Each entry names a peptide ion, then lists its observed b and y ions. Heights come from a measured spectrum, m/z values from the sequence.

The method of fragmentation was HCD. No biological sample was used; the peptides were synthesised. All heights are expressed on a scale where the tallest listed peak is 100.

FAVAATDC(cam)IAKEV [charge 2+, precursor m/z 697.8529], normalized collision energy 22
219.113	59 "b2"
247.129	23 "y2"
318.181	45 "b3"
375.224	39 "y3"
389.218	27 "b4"
446.261	20 "y4"
460.255	17 "b5"
559.345	5 "y5"
561.303	3 "b6"
574.792	17 "b11^2+"
588.800	22 "y11^2+"
639.313	100 "b12^2+"
676.330	4 "b7"
719.376	7 "y6"
834.403	11 "y7"
935.450	41 "y8"
949.445	17 "b9"
1006.487	44 "y9"
1020.482	28 "b10"
1077.525	61 "y10"
1148.577	21 "b11"
1176.593	23 "y11"
1277.620	11 "b12"

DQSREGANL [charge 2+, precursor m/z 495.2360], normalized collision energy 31
132.102	28 "y1"
244.093	36 "b2"
246.145	18 "y2"
616.269	31 "b5"
673.290	19 "b6"
744.327	91 "b7"
746.379	100 "y7"
858.370	84 "b8"

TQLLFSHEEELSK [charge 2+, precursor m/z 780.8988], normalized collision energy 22
147.113	16 "y1"
230.114	78 "b2"
234.145	35 "y2"
343.198	83 "b3"
347.229	15 "y3"
456.282	35 "b4"
476.271	13 "y4"
603.350	18 "b5"
605.314	9 "y5"
607.788	9 "b10^2+"
609.804	15 "y10^2+"
664.330	5 "b11^2+"
666.346	98 "y11^2+"
690.382	8 "b6"
707.846	6 "b12^2+"
730.375	15 "y12^2+"
734.357	15 "y6"
827.441	6 "b7"
871.416	32 "y7"
956.484	7 "b8"
958.448	76 "y8"
1085.526	15 "b9"
1105.516	100 "y9"
1214.569	24 "b10"
1218.600	64 "y10"
1327.653	34 "b11"
1331.684	64 "y11"
1414.685	18 "b12"

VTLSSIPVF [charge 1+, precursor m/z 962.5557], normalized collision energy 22
265.155	1 "y2"
314.207	1 "b3"
362.207	100 "y3"
401.239	10 "b4"
475.292	9 "y4"
488.271	19 "b5"
562.324	3 "y5"
601.356	91 "b6"
649.356	1 "y6"
698.408	3 "b7"
762.440	1 "y7"
797.477	6 "b8"

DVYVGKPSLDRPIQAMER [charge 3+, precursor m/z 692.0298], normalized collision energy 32
175.119	9 "y1"
215.103	22 "b2"
378.166	29 "b3"
435.202	1 "y3"
477.234	2 "b4"
500.771	14 "y8^2+"
614.827	1 "y10^2+"
658.343	4 "y11^2+"
706.869	98 "y12^2+"
770.917	10 "y13^2+"
799.428	100 "y14^2+"
844.435	8 "y7"
848.962	39 "y15^2+"
930.493	27 "y16^2+"
1000.536	2 "y8"

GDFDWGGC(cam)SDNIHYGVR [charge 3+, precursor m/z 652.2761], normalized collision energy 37
173.056	13 "b2"
175.119	40 "y1"
274.187	6 "y2"
316.169	12 "y5^2+"
320.124	9 "b3"
331.209	47 "y3"
372.711	2 "y6^2+"
429.733	5 "y7^2+"
435.151	9 "b4"
487.246	3 "y8^2+"
494.272	72 "y4"
530.762	7 "y9^2+"
610.777	9 "y10^2+"
621.230	3 "b5"
631.331	100 "y5"
639.288	8 "y11^2+"
667.799	17 "y12^2+"
678.252	2 "b6"
744.415	24 "y6"
760.839	2 "y13^2+"
841.320	4 "b15^2+"
858.458	30 "y7"
973.485	21 "y8"
1060.517	34 "y9"
1220.548	4 "y10"
1277.569	7 "y11"
1334.591	15 "y12"

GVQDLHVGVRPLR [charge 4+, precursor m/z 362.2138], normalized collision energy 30
157.097	15 "b2"
175.119	17 "y1"
193.132	1 "y3^2+"
271.182	1 "y4^2+"
311.863	51 "y8^3+"
320.716	3 "y5^2+"
349.227	59 "y6^2+"
349.558	13 "y9^3+"
385.256	19 "y3"
387.900	6 "y10^3+"
398.761	100 "y7^2+"
424.579	67 "b12^3+"
467.291	73 "y8^2+"
523.833	36 "y9^2+"
541.357	4 "y4"
581.346	21 "y10^2+"
640.425	3 "y5"
697.447	3 "y6"
796.515	1 "y7"

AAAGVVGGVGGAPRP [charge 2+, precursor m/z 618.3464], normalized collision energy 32
143.081	13 "b2"
214.119	8 "b3"
271.140	40 "b4"
272.172	1 "y2"
369.224	12 "y3"
370.208	44 "b5"
433.746	3 "y10^2+"
440.262	3 "y4"
469.277	8 "b6"
497.283	7 "y5"
526.298	2 "b7"
554.305	34 "y6"
583.320	3 "b8"
653.373	8 "y7"
710.394	23 "y8"
767.416	100 "y9"
866.484	88 "y10"
965.553	6 "y11"
1022.574	10 "y12"
1093.611	4 "y13"

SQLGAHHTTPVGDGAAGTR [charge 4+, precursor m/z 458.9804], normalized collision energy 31
175.119	14 "y1"
202.616	9 "y4^2+"
216.098	36 "b2"
238.135	2 "y5^2+"
276.167	8 "y2"
329.182	4 "b3"
333.188	82 "y3"
386.203	5 "b4"
404.225	100 "y4"
416.707	2 "b8^2+"
434.546	1 "b13^3+"
450.730	2 "y10^2+"
457.241	2 "b5"
467.230	19 "b9^2+"
475.262	9 "y5"
515.757	4 "b10^2+"
532.284	15 "y6"
565.291	10 "b11^2+"
593.802	4 "b12^2+"
594.299	7 "b6"
647.311	2 "y7"
651.315	6 "b13^2+"
679.826	23 "b14^2+"
704.332	11 "y8"
715.345	3 "b15^2+"
731.358	2 "b7"
803.401	2 "y9"
832.406	3 "b8"
933.454	13 "b9"

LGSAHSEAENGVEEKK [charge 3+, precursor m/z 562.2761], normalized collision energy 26
147.113	8 "y1"
171.113	14 "b2"
258.145	7 "b3"
275.208	18 "y2"
316.684	2 "y5^2+"
329.182	1 "b4"
345.195	10 "y6^2+"
377.180	6 "b8^2+"
402.217	31 "y7^2+"
404.250	6 "y3"
441.701	11 "b9^2+"
466.241	7 "b5"
466.738	6 "y8^2+"
498.723	12 "b10^2+"
502.256	8 "y9^2+"
527.233	21 "b11^2+"
533.293	36 "y4"
553.273	1 "b6"
576.768	5 "b12^2+"
610.294	15 "y11^2+"
632.361	12 "y5"
641.289	8 "b13^2+"
678.823	25 "y12^2+"
682.315	7 "b7"
689.383	33 "y6"
705.810	8 "b14^2+"
714.342	9 "y13^2+"
753.353	15 "b8"
757.858	32 "y14^2+"
769.858	2 "b15^2+"
786.368	100 "y15^2+"
803.426	26 "y7"
882.395	31 "b9"
932.468	4 "y8"
996.438	5 "b10"
1003.505	2 "y9"
1053.460	14 "b11"
1152.528	2 "b12"

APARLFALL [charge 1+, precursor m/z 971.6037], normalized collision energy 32
169.097	14 "b2"
240.134	11 "b3"
396.235	89 "b4"
509.319	19 "b5"
656.388	27 "b6"
727.425	49 "b7"
732.477	16 "y6"
803.514	19 "y7"
840.509	100 "b8"
900.567	8 "y8"

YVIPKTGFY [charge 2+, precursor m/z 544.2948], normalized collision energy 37
182.081	12 "y1"
263.139	81 "b2"
329.150	13 "y2"
356.687	8 "y6^2+"
487.219	9 "y4"
615.314	23 "y5"
712.366	100 "y6"
825.451	23 "y7"